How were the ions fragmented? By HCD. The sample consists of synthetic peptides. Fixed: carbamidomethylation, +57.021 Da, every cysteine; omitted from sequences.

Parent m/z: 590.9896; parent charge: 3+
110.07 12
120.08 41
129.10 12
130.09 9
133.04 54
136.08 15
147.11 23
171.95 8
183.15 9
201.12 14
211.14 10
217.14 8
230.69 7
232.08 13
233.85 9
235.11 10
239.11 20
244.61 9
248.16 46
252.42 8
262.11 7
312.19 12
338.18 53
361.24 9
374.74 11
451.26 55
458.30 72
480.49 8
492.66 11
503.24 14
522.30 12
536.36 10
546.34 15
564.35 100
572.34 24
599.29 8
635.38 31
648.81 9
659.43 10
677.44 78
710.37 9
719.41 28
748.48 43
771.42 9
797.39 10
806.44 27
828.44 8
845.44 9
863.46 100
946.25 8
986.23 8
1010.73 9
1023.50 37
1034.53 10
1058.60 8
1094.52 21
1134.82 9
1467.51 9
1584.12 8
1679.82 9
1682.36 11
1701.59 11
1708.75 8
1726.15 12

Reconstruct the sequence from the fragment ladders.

Taking the precursor at m/z 590.9896 with its charge of 3+, we get a neutral mass of 1769.947 Da.

y series read C-terminus first; origin at water plus a proton (19.018):
y1 147.11: +128.09 = K
y2 248.16: +101.05 = T
y3 361.24: +113.08 = L/I
y4 458.30: +97.06 = P
y5 572.34: +114.04 = N
y6 719.41: +147.07 = F
y7 806.44: +87.03 = S
y8 863.46: +57.02 = G
y9 1023.50: +160.04 = C(+57.02)
y10 1094.52: +71.02 = A
Subtracting the last y ion from MH+: 676.43 = a stretch that the mass alone does not identify

b-ion series, N-terminus onward, starting at 1.007 (a proton):
b2 239.11: +238.10 = a mass that would fit H + T
b3 338.18: +99.07 = V
b4 451.26: +113.08 = L/I
b5 564.35: +113.09 = L/I
b6 677.44: +113.09 = L/I
b7 748.48: +71.04 = A

Result: <gap 238.10>VLLLACGSFNPLTK, incomplete where a mass is shown. L is written for L/I.

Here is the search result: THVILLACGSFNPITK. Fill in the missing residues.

238.10 = TH (calculated 238.107)
Whole peptide: calculated 1769.950 Da, measured 1769.947.

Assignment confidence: 0.99
Annotation: [(147.11, "y1"), (248.16, "y2"), (361.24, "y3"), (458.30, "y4"), (572.34, "y5"), (719.41, "y6"), (806.44, "y7"), (863.46, "y8"), (1023.50, "y9"), (1094.52, "y10"), (239.11, "b2"), (338.18, "b3"), (451.26, "b4"), (564.35, "b5"), (677.44, "b6"), (748.48, "b7"), (374.74, "b7 2+"), (129.10, "y1-H2O"), (130.09, "y1-NH3"), (845.44, "y8-H2O"), (503.24, "y9-H2O 2+"), (546.34, "b5-H2O"), (659.43, "b6-H2O"), (536.36, "a5"), (183.15, "int(PI-CO)"), (211.14, "int(PI)"), (232.08, "int(AC)"), (235.11, "int(SF)"), (312.19, "int(PIT)"), (110.07, "Imm-H"), (120.08, "Imm-F"), (133.04, "Imm-C(cam)")]